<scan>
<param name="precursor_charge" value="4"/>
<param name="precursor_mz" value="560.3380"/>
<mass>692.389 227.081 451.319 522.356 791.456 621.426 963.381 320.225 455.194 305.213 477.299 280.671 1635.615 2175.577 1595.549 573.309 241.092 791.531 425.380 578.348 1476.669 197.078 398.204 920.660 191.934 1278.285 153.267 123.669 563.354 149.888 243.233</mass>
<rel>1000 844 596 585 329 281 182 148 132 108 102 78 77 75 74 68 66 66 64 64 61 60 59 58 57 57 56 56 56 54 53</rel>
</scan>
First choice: [TMTpro]-TATNVIGNSIATAVVAK[TMTpro]
Certainty: 50%
Could also be: [TMTpro]-TATNVIGNSLATAVVAK[TMTpro] (prob. 50%)
Annotation for the first candidate:
305.213	cleaved tag
451.319	y1
477.299	b2
522.356	y2
578.348	b3
621.426	y3
692.389	b4
791.456	b5
791.531	y5

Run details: The digesting enzyme was trypsin. These spectra were measured on Orbitrap Exploris 480. Fragment m/z values are singly charged equivalents where a charge could be assigned, and as recorded otherwise.